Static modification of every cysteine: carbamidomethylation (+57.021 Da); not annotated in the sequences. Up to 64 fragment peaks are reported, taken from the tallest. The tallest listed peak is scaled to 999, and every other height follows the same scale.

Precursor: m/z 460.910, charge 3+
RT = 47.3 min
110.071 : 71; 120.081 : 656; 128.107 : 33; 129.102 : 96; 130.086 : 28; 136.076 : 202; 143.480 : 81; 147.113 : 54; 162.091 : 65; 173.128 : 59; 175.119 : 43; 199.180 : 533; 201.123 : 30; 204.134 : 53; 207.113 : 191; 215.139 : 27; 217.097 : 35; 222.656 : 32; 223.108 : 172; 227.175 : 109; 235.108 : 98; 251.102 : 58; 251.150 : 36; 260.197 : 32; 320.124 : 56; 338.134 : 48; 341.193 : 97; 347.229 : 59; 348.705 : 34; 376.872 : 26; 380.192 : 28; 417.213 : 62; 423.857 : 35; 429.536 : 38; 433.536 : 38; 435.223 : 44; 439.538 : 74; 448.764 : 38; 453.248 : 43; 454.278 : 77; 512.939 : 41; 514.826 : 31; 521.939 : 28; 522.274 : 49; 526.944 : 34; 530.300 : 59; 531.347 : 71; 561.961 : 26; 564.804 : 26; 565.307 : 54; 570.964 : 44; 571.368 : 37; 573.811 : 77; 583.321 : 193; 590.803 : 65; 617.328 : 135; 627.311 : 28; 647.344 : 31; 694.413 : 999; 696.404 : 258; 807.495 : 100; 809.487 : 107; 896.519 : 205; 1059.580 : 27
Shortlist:
1) FSSYSLLELHGK: 0.99
Modifications: none
Share of listed intensity explained: 63%
Cleavages seen: 11 of 11
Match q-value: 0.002
Species: Caenorhabditis elegans
Ions assigned: 110.07 [H immonium], 120.08 [F immonium], 129.10 [y1-H2O], 130.09 [y1-NH3], 136.08 [Y immonium], 147.11 [y1], 173.13 [int(SL-CO)], 199.18 [int(LL-CO)], 201.12 [int(SL)], 204.13 [y2], 207.11 [a2], 217.10 [b2-H2O], 223.11 [int(SY-CO)], 227.18 [int(LL)], 235.11 [b2], 251.10 [int(SY)], 251.15 [int(LH)], 320.12 [int(SSY-H2O)], 338.13 [int(SSY)], 341.19 [y3], 348.71 [y6++], 380.19 [int(ELH)], 448.76 [y8++], 454.28 [y4], 530.30 [y9++], 564.80 [y10-H2O++], 565.31 [y5-H2O], 573.81 [y10++], 583.32 [y5], 617.33 [y11++], 696.40 [y6], 809.49 [y7], 896.52 [y8], 1059.58 [y9]

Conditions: This sample is of Caenorhabditis elegans origin. Digestion enzyme: trypsin. Data were collected on Orbitrap Ascend.